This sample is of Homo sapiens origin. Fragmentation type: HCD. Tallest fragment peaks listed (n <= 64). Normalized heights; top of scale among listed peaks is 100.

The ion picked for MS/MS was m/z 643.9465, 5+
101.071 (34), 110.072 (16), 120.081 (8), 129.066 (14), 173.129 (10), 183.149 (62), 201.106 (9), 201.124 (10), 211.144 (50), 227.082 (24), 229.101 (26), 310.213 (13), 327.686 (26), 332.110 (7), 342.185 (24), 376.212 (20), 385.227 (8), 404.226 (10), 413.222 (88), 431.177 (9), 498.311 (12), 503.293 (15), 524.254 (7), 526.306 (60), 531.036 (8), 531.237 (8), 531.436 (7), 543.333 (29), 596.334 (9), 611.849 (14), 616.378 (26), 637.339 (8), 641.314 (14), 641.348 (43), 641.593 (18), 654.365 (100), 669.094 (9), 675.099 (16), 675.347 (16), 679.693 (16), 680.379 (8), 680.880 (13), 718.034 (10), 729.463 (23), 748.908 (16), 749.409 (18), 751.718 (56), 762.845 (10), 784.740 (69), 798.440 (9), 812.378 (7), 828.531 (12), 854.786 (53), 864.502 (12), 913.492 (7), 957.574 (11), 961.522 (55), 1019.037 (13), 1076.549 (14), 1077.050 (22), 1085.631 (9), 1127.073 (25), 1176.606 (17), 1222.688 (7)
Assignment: PMIALQPLVTDDPTQVHHHQEVILVQTR (99%)
Modifications: none; Molecular formula: C142H231N41O42S; Monoisotopic mass: 3214.6921 Da; Precursor error: +1.2 ppm; Intensity explained: 82%; Cleavages seen: 21 of 27; Protein match: Transcriptional repressor protein YY1 (YY1, P25490); Location: 82-109; Organism: Homo sapiens; Neutral mass: 3214.696 Da; Residues the ladder does not order: P1-M2, P7-L8, P13-Q15, Q26-R28
Fragment matches: 654.365 b6, 413.222 b4, 784.740 y20+++, 183.149 int. PL-CO, 526.306 b5, 751.718 y19+++, 961.522 y16++, 854.786 y22+++, 211.144 int. PL, 641.348 y16+++, 101.071 imm(Q), 229.101 b2, 616.378 y5, 1127.073 y19++, 342.185 b3, 729.463 y6, 1077.050 y18++ M+1, 749.409 y12++ M+1, 1176.606 y20++, 679.693 y17+++, 110.072 imm(H), 748.908 y12++, 503.293 y4, 611.849 y10++, 1076.549 y18++, 641.314 int. PLVTDD, 310.213 int. PLV, 1019.037 y17++, 864.502 b8, 498.311 a5, 828.531 y7, 957.574 y8, 201.124 int. VT, 404.226 y3, 173.129 int. VT-CO, 718.034 y18+++, 431.177 int. VTDD, 1085.631 y9, 201.106 a2, 798.440 y13++, 637.339 b6-NH3, 680.379 y11++, 385.227 a4, 332.110 int. TDD, 1222.688 y10